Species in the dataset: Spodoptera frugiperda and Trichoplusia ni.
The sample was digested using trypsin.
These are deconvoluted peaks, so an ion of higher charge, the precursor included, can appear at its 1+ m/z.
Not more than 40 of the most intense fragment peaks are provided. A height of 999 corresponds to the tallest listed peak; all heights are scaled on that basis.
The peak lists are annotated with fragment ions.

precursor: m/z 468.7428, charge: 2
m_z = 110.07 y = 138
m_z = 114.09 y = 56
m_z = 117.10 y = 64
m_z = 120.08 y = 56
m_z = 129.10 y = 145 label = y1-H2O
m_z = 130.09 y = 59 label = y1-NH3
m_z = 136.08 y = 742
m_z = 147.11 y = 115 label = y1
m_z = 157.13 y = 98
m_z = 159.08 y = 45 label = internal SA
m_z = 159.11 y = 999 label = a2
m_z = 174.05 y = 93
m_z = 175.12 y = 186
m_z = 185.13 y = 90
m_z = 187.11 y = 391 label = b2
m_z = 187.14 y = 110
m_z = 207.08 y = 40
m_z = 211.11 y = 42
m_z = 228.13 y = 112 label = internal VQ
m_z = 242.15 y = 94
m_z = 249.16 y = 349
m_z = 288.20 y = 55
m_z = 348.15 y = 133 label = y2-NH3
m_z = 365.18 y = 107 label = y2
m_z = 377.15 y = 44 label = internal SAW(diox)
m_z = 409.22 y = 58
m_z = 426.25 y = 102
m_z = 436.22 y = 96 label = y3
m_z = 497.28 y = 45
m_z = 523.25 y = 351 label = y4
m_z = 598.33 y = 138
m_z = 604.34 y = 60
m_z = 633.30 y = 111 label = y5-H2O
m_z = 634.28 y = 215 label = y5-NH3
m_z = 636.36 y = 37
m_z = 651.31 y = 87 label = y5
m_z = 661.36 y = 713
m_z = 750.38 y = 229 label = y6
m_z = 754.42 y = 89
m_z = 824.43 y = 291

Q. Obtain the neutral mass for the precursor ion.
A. The calculation (m/z − 1.00728) × 2 returns 935.471 Da.

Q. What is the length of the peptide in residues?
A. Its length is 8 residues.

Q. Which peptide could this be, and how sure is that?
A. SVVQSAW(diox)K
Match probability: 90%
Could also be: none close

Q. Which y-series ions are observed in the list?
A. y1, y2, y3, y4, y5 and y6.